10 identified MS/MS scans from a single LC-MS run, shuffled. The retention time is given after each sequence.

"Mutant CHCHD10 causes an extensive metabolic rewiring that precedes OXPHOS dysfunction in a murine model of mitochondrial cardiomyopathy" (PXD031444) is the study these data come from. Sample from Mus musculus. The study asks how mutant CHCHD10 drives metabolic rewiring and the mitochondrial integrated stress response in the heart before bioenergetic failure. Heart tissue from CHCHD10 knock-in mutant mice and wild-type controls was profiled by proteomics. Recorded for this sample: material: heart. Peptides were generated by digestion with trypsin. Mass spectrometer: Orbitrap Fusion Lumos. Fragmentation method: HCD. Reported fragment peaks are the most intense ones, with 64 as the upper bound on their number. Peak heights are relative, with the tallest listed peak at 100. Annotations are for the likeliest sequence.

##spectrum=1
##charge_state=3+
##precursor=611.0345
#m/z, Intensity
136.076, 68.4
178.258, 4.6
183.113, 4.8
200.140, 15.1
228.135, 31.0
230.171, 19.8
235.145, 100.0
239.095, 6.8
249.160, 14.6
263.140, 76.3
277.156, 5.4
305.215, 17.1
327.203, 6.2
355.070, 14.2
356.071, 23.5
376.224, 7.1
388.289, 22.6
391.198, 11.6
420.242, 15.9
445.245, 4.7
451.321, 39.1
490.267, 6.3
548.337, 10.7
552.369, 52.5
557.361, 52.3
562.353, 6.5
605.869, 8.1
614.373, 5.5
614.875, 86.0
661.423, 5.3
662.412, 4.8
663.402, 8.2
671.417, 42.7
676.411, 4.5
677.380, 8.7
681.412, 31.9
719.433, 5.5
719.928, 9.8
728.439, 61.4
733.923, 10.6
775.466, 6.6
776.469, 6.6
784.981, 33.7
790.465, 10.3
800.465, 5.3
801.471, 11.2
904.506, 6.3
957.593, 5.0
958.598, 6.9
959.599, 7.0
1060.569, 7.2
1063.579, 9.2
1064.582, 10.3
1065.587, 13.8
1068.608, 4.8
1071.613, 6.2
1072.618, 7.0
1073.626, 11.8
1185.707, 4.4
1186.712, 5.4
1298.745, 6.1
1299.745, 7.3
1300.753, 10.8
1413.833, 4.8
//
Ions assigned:
451.321 y1
552.369 y2
681.412 y3
557.361 y4(2+)
614.875 y5(2+)
671.417 y6(2+)
728.439 y7(2+)
784.981 y8(2+)
263.140 b2
376.224 b3
490.267 b4
663.402 y3-18
605.869 y5-18(2+)
662.412 y6-18(2+)
719.433 y7-18(2+)
719.928 y7-17(2+)
776.469 y8-17(2+)
235.145 a2
200.140 internal IN-28
228.135 internal IN
249.160 internal YI-28
277.156 internal YI
391.198 internal YIN
548.337 internal DK(tmtpro)
562.353 internal K(tmtpro)E
661.423 internal LDK(tmtpro)
677.380 internal DK(tmtpro)E
775.466 internal NLDK(tmtpro)
790.465 internal LDK(tmtpro)E
136.076 immonium Y
305.215 tag ion
First choice: VYINLDK(tmtpro)ETK(tmtpro) [firm, 99%]
Retention time: 46.1 min

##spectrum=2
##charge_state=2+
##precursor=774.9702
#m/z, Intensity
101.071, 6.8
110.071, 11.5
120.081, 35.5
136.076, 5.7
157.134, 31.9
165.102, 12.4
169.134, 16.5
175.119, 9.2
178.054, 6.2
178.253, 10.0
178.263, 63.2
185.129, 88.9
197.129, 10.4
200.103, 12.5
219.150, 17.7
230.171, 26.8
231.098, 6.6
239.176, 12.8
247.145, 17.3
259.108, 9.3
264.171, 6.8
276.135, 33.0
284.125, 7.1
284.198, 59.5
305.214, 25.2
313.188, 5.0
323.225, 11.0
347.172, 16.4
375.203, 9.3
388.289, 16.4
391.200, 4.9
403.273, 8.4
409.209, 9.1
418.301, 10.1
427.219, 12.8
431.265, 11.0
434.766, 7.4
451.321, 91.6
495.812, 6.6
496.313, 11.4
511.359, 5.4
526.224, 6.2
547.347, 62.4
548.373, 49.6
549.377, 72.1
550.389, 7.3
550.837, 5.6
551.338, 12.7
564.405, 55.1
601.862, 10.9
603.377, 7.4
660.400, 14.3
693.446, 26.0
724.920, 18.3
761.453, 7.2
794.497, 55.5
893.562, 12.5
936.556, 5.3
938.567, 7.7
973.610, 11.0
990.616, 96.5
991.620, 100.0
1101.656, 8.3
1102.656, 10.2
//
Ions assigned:
451.321 y1
564.405 y2
693.446 y3
794.497 y4
893.562 y5
990.616 y6
495.812 y6(2+)
185.129 b2
284.198 b3
431.265 b4
1101.656 y7-17
550.837 y7-18(2+)
157.134 a2
403.273 a4
169.134 internal PV-28
197.129 internal PV
219.150 internal VF-28
231.098 internal TE
247.145 internal VF
276.135 internal FQ
375.203 internal VFQ
427.219 internal PVTE
101.071 immonium Q
120.081 immonium F
305.214 tag ion
991.620 y6 M+1
1102.656 y7-17 M+1
First choice: ALVFQPVTELK(tmtpro) [firm, 99%]
Retention time: 73.3 min

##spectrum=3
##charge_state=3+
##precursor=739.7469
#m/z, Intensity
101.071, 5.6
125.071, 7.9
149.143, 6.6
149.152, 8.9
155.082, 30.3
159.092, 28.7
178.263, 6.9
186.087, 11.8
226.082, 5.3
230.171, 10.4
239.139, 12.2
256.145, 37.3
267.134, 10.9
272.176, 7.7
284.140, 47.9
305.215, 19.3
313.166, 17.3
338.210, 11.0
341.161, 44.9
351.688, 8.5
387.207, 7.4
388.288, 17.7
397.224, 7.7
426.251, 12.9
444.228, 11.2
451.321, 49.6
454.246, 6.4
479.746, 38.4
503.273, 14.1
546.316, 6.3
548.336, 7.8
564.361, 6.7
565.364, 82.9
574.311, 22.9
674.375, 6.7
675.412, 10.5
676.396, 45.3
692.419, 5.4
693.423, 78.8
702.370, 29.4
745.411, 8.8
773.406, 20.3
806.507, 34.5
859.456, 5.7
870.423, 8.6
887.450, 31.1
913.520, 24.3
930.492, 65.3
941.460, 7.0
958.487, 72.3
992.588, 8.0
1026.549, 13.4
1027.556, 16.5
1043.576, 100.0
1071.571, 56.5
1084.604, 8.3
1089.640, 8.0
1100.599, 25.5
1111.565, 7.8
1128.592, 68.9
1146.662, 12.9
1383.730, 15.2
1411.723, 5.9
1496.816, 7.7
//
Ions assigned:
451.321 y1
565.364 y2
693.423 y3
806.507 y4
992.588 y5
1089.640 y6
1146.662 y7
503.273 b4
574.311 b5
702.370 b6
351.688 b6(2+)
773.406 b7
387.207 b7(2+)
887.450 b8
444.228 b8(2+)
958.487 b9
479.746 b9(2+)
1071.571 b10
1128.592 b11
1411.723 b13
548.336 y2-17
675.412 y3-18
676.396 y3-17
870.423 b8-17
941.460 b9-17
1111.565 b11-17
546.316 a5
674.375 a6
745.411 a7
859.456 a8
930.492 a9
1043.576 a10
1100.599 a11
1383.730 a13
155.082 internal GP
186.087 internal AN
256.145 internal PW-28
284.140 internal PW
341.161 internal GPW
397.224 internal PWI
454.246 internal IGPW
101.071 immonium Q
159.092 immonium W
305.215 tag ion
First choice: RQFAAQANAIGPWIQNK(tmtpro) [firm, 99%]
Retention time: 56.8 min

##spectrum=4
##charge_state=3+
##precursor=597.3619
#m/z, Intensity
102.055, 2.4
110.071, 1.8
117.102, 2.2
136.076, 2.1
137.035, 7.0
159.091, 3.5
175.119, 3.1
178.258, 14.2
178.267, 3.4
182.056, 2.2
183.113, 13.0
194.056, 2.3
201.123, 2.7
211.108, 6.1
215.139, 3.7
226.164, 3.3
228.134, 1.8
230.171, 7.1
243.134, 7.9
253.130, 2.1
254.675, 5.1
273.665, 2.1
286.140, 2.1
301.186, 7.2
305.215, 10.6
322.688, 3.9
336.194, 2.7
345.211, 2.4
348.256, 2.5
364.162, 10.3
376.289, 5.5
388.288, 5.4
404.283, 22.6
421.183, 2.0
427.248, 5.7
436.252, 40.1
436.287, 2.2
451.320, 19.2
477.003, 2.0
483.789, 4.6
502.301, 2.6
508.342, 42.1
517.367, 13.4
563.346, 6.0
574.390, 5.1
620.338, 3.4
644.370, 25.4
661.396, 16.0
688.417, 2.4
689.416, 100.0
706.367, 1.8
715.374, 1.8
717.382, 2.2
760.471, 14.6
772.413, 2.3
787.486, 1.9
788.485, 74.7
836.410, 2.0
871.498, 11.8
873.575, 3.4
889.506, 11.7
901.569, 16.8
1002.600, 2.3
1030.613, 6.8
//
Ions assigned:
451.320 y1
226.164 y1(2+)
508.342 y2
254.675 y2(2+)
661.396 y3
760.471 y4
889.506 y5
1002.600 y6
404.283 b1
517.367 b2
574.390 b3
689.416 b4
788.485 b5
901.569 b6
1030.613 b7
644.370 y3-17
322.688 y3-17(2+)
871.498 y5-18
436.252 y5-18(2+)
376.289 a1
873.575 a6
215.139 internal IE-28
243.134 internal IE
253.130 internal VH(ox)
286.140 internal LGD
102.055 immonium E
110.071 immonium H
305.215 tag ion
First choice: (tmtpro)-VLGDVIEVH(ox)GK(tmtpro) [good, 90%]
Retention time: 72.7 min

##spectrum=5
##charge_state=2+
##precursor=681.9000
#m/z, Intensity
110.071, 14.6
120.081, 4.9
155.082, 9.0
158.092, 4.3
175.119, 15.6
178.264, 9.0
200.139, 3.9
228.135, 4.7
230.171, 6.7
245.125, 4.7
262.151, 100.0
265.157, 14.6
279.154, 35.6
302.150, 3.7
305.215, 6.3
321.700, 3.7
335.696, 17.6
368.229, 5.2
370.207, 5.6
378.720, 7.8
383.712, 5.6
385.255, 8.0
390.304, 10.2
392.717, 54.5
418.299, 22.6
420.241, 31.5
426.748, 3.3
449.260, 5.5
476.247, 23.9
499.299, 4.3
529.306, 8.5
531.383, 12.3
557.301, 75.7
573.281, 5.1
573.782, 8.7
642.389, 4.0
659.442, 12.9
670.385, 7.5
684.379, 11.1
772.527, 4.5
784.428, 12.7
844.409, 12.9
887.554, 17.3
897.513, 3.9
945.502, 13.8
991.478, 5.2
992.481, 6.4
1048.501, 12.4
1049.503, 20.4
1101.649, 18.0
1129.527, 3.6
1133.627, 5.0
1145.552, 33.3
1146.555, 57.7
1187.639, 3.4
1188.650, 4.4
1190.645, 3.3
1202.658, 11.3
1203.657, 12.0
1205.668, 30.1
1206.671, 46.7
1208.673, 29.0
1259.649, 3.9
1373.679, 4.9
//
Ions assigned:
175.119 y1
262.151 y2
476.247 y4
945.502 y8
418.299 b1
531.383 b2
659.442 b3
772.527 b4
887.554 b5
1101.649 b7
158.092 y1-17
245.125 y2-17
390.304 a1
305.215 tag ion
First choice: (tmtpro)-ILQLDVDSR [firm, 99%]
Retention time: 63.5 min

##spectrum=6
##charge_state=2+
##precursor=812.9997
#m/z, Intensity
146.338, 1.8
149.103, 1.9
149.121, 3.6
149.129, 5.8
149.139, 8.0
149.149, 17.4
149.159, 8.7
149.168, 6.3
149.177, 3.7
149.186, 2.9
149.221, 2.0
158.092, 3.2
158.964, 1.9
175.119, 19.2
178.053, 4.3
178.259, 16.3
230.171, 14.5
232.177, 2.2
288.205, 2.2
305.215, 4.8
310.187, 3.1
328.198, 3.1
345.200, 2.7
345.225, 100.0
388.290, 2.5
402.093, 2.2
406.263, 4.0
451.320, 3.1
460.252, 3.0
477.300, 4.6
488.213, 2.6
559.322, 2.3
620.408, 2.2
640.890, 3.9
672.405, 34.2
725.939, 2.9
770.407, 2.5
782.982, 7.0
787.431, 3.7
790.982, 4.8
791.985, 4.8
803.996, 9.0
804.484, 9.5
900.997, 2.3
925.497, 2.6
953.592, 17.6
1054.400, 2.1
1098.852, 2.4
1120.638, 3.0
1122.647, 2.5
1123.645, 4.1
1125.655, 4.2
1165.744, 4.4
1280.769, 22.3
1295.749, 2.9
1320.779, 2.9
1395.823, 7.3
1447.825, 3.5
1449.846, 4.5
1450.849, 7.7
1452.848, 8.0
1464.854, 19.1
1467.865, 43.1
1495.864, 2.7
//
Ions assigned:
175.119 y1
288.205 y2
345.225 y3
460.252 y4
559.322 y5
672.405 y6
787.431 y7
406.263 b1
953.592 b3
1165.744 b5
1280.769 b6
640.890 b6(2+)
725.939 b8(2+)
158.092 y1-17
328.198 y3-17
770.407 y7-17
803.996 prec-18(2+)
804.484 prec-17(2+)
305.215 tag ion
First choice: (tmtpro)-TK(tmtpro)DIVN(deam)GLR [firm, 99%]
Retention time: 46.3 min

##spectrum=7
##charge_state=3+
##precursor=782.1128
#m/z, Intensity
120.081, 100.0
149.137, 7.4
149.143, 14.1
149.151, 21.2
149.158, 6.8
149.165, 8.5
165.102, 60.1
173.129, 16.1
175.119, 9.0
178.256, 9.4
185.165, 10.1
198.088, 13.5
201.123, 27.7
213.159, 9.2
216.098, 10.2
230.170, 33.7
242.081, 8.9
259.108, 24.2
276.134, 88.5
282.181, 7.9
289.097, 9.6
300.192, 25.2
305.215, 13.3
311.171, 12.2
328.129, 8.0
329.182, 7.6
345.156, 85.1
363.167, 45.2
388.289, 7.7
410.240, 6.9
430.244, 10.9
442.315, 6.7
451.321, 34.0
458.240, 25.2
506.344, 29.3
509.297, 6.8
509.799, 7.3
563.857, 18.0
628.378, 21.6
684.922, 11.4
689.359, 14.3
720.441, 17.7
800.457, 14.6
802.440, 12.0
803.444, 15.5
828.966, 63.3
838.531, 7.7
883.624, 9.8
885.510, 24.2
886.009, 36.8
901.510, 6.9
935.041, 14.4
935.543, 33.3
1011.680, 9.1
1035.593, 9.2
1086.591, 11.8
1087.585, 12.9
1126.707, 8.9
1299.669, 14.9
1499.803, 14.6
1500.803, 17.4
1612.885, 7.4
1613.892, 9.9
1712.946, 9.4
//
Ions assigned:
451.321 y1
883.624 y2
442.315 y2(2+)
1011.680 y3
506.344 y3(2+)
1126.707 y4
563.857 y4(2+)
628.378 y5(2+)
684.922 y6(2+)
720.441 y7(2+)
800.457 y8(2+)
828.966 y9(2+)
885.510 y10(2+)
935.041 y11(2+)
276.134 b2
363.167 b3
259.108 b2-17
345.156 b3-18
458.240 b4-18
173.129 internal SI-28
185.165 internal IV-28
198.088 internal QS-18
201.123 internal SI
213.159 internal IV
216.098 internal QS
282.181 internal SIV-18
289.097 internal GC(cam)A
300.192 internal SIV
311.171 internal QSI-18
329.182 internal QSI
120.081 immonium F
305.215 tag ion
886.009 y10(2+) M+1
First choice: FQSIVIGC(cam)ALEDQK(tmtpro)K(tmtpro) [firm, 99%]
Retention time: 61.7 min

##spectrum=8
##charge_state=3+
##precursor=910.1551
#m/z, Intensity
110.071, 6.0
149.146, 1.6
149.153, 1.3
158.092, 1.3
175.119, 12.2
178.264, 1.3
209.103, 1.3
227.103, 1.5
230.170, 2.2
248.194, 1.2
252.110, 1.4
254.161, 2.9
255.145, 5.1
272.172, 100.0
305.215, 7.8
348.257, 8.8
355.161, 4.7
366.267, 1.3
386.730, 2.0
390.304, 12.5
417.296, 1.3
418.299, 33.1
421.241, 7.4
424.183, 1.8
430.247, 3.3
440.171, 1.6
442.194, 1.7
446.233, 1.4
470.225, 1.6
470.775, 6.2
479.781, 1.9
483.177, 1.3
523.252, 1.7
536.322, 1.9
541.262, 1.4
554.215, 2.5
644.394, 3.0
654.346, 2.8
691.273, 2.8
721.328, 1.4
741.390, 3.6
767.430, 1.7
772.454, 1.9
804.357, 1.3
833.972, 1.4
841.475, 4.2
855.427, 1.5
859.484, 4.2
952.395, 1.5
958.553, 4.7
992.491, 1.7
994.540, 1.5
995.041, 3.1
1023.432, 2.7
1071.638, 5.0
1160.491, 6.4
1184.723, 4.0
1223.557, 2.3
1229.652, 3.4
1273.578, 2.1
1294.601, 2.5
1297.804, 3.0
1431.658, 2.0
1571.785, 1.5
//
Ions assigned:
175.119 y1
272.172 y2
741.390 y7
855.427 y8
992.491 y9
1223.557 y11
1294.601 y12
1431.658 y13
418.299 b1
644.394 b3
772.454 b4
859.484 b5
958.553 b6
1071.638 b7
1184.723 b8
1297.804 b9
994.540 b15(2+)
158.092 y1-17
254.161 y2-18
255.145 y2-17
841.475 b5-18
390.304 a1
209.103 internal HA
227.103 internal PE
252.110 internal HN
355.161 internal PEQ
440.171 internal HAC(cam)A
442.194 internal PEQS
470.225 internal PTGVD
483.177 internal C(cam)AHN
541.262 internal PEQSV
654.346 internal PEQSVL
110.071 immonium H
305.215 tag ion
995.041 b15(2+) M+1
First choice: (tmtpro)-IPEQSVLLLHAC(cam)AHNPTGVDPR [firm, 99%]
Retention time: 61.9 min

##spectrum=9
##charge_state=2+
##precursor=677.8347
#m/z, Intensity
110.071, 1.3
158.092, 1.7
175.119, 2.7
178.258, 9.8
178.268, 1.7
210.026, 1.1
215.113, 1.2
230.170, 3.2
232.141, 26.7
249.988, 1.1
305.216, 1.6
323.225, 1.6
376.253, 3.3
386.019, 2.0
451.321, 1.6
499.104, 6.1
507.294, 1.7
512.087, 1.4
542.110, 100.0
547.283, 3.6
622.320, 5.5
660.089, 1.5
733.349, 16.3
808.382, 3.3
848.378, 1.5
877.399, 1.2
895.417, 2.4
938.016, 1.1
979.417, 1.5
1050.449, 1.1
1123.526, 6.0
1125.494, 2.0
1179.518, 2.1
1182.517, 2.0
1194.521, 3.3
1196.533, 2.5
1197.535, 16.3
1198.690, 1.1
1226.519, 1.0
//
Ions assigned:
175.119 y1
232.141 y2
547.283 y5
733.349 y7
848.378 y8
979.417 y9
376.253 b1
507.294 b2
622.320 b3
808.382 b5
895.417 b6
1123.526 b8
158.092 y1-17
215.113 y2-17
877.399 b6-18
305.216 tag ion
First choice: (tmtpro)-AMN(deam)GESLDGR [firm, 99%]
Retention time: 26.6 min

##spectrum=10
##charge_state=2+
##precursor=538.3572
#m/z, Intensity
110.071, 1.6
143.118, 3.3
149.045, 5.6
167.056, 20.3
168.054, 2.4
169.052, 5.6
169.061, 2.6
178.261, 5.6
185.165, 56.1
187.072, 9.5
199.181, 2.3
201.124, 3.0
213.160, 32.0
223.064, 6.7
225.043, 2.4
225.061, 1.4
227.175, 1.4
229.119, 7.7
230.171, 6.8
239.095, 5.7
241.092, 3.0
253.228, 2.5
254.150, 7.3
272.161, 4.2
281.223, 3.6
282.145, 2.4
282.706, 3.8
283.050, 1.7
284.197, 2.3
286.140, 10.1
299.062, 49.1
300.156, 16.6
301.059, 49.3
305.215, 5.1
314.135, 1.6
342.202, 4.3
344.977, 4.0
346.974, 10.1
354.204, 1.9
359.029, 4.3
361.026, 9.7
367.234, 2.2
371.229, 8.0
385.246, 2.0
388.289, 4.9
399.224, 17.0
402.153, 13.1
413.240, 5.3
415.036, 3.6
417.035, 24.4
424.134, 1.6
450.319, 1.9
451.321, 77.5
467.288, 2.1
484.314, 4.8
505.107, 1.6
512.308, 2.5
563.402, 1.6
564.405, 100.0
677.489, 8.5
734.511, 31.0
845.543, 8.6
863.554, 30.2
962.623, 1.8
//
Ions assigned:
451.321 y1
564.405 y2
677.489 y3
734.511 y4
863.554 y5
962.623 y6
213.160 b2
342.202 b3
399.224 b4
512.308 b5
845.543 y5-18
185.165 a2
371.229 a4
484.314 a5
169.061 internal EG-18
187.072 internal EG
199.181 internal IL-28
201.124 internal VE-28
227.175 internal IL
229.119 internal VE
282.145 internal EGI-18
284.197 internal GIL
286.140 internal VEG
300.156 internal EGI
413.240 internal EGIL
305.215 tag ion
First choice: IVEGILK(tmtpro) [firm, 99%]
Retention time: 45.7 min